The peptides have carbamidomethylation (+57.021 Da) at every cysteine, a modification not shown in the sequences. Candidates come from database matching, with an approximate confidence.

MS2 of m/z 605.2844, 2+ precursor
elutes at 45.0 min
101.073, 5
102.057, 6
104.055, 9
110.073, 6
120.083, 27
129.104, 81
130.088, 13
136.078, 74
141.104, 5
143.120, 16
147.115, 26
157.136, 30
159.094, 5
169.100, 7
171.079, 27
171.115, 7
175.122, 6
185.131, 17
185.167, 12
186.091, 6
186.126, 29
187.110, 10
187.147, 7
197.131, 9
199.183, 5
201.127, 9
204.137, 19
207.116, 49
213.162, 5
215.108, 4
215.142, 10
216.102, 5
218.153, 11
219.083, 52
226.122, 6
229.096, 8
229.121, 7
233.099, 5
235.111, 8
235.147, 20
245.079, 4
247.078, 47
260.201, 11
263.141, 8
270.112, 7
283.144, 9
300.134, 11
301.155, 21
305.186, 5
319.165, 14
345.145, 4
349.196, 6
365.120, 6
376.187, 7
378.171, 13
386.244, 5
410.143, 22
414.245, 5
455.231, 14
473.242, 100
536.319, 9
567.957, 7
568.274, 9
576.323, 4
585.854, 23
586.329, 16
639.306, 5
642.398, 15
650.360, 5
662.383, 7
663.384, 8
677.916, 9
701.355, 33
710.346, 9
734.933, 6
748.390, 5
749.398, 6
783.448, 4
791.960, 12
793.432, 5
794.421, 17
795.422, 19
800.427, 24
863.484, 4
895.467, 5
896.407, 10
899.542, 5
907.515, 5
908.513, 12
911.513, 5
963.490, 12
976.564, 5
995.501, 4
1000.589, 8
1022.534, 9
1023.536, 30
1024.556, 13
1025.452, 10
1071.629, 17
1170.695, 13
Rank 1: DMYVDIPGN[Deamidated]GK
Conf.: 98%
Calculated monoisotopic mass: 1208.5383 Da
Share of listed intensity explained: 45%
Protein: Regulatory protein MsrR (RAK27_04420, A0AAW9K3S3)
Species: Carnobacterium maltaromaticum
Stretches of unproven order: D1-M2
Matched peaks:
mz,ion
147.115,y1+
204.137,y2+
319.165,y3+
376.187,y4+
473.242,y5+
586.329,y6+
701.355,y7+
800.427,y8+
963.490,y9+
247.078,b2+
410.143,b3+
129.104,y1-H2O+
130.088,y1-NH3+
186.126,y2-H2O+
187.110,y2-NH3+
301.155,y3-H2O+
219.083,a2+
270.112,internal PGN[Deamidated]
378.171,internal YVD
104.055,imm M
136.078,imm Y

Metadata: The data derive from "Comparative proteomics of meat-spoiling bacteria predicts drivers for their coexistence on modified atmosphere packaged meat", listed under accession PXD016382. Conditions of this sample: material: bacterial cells; medium: meat simulation medium; time: exponential growth phase. The digestion used trypsin. Peptides were fragmented with HCD and the spectra were recorded on Q Exactive HF-X.